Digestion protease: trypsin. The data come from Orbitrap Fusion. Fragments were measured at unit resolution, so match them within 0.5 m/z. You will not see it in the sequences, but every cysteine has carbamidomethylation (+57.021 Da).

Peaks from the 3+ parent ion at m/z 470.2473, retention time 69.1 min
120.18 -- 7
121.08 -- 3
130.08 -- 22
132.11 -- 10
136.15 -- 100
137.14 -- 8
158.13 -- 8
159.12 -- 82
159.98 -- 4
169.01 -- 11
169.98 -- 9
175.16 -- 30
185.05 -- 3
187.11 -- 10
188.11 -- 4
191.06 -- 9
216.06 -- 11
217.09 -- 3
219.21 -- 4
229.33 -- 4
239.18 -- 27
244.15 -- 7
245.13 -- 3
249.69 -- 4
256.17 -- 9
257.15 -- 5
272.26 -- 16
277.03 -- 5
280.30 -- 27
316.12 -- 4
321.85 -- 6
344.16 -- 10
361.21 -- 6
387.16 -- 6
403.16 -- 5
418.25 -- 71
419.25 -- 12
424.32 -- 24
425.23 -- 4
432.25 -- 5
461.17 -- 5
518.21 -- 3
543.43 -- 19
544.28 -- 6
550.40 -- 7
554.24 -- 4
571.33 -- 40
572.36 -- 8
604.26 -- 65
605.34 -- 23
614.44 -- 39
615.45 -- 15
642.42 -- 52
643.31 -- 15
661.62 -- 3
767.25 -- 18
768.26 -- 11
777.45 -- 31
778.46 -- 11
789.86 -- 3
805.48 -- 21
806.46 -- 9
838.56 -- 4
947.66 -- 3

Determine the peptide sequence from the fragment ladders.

The 3+ precursor ion, m/z 470.2473, has neutral mass 1407.720 Da.

The y ladder begins at 19.018 (water plus a proton) and is read from the C-terminus:
y1 175.16: +156.14 = R
y2 361.21: +186.05 = W
y3 418.25: +57.04 = G
y4 604.26: +186.01 = W
y5 767.25: +162.99 = Y
y6 838.56: +71.31 = A
The whole peptide (MH+) lies 570.17 above the last y ion, matching an unassigned stretch

Beginning at a proton (1.007), read the b ions from the N-terminus:
b2 256.17: +255.16 = perhaps R + V (order unknown)
b4 424.32: +168.15 = perhaps A + P (order unknown)
b5 571.33: +147.01 = F
b6 642.42: +71.09 = A
b7 805.48: +163.06 = Y

What the steps support is {255.16}{168.15}FAYWGWR; they leave the rest open.

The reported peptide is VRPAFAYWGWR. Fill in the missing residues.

255.16 = VR (calculated 255.170)
168.15 = PA (calculated 168.090)
Peptide mass: 1407.720 Da (calculated).

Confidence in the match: almost certain
Peak labels: {"175.16": "y1", "361.21": "y2", "418.25": "y3", "604.26": "y4", "767.25": "y5", "838.56": "y6", "256.17": "b2", "424.32": "b4", "571.33": "b5", "642.42": "b6", "321.85": "b6(2+)", "805.48": "b7", "403.16": "b7(2+)", "158.13": "y1-NH3", "344.16": "y2-NH3", "239.18": "b2-NH3", "120.18": "F immonium", "136.15": "Y immonium", "159.12": "W immonium", "419.25": "y3 13C", "425.23": "b4 13C", "572.36": "b5 13C", "605.34": "y4 13C", "643.31": "b6 13C", "768.26": "y5 13C", "806.46": "b7 13C"}